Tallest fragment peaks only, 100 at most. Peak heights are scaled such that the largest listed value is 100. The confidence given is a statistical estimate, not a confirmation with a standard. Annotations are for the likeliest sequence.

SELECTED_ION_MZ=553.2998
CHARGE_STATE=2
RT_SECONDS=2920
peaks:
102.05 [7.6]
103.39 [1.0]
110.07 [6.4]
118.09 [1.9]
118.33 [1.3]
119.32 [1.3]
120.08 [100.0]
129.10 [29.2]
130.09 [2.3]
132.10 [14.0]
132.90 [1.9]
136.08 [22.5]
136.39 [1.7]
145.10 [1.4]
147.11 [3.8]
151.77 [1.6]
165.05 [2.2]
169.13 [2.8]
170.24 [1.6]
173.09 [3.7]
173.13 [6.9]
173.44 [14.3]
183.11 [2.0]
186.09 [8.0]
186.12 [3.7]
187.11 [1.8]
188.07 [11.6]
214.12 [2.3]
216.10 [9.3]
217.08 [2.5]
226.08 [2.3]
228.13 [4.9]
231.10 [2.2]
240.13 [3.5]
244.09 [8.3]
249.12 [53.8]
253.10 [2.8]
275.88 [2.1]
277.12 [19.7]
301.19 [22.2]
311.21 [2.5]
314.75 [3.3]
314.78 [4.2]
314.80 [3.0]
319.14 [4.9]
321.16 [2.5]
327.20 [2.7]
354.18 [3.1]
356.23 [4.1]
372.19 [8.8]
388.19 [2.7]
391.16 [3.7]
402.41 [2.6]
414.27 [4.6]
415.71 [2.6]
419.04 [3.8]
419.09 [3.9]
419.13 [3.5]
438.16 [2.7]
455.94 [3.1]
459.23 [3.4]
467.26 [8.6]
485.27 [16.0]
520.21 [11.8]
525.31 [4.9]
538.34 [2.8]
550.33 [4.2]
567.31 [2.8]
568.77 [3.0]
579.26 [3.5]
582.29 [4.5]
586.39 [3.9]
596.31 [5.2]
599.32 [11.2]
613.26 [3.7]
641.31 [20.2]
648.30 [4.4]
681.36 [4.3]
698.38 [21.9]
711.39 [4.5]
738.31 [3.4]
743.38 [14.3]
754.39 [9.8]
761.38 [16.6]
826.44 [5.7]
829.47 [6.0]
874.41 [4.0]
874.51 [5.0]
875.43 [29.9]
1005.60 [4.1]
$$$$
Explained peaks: 132.10 [y1]; 586.39 [y5]; 829.47 [y7]; 277.12 [b2]; 391.16 [b3]; 520.21 [b4]; 648.30 [b5]; 761.38 [b6]; 875.43 [b7]; 327.20 [y3-H2O]; 743.38 [b6-H2O]; 372.19 [b6-H2O++]; 249.12 [a2]; 186.12 [int(NV-CO)]; 214.12 [int(NV)]; 216.10 [int(EN-CO)]; 226.08 [int(EN-H2O)]; 228.13 [int(IN)]; 244.09 [int(EN)]; 356.23 [int(KIN)]; 485.27 [int(NEKI)]; 102.05 [immonium E]; 120.08 [immonium F]
Likeliest peptide: FENEKINVI
Chance of being right: 99%
Other contenders: none in contention
PTMs: none
Monoisotopic mass: 1104.5815 Da
Error: +3.2 ppm
Share of listed intensity explained: 49%

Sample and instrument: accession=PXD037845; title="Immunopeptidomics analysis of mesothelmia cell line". Species: Homo sapiens. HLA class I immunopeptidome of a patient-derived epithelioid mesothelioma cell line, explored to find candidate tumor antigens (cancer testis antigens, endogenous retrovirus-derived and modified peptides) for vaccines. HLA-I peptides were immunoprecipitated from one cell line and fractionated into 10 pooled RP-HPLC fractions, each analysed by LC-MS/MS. Keep in mind that nobody digested this sample with a protease before measuring it. The instrument in this experiment was Orbitrap Fusion.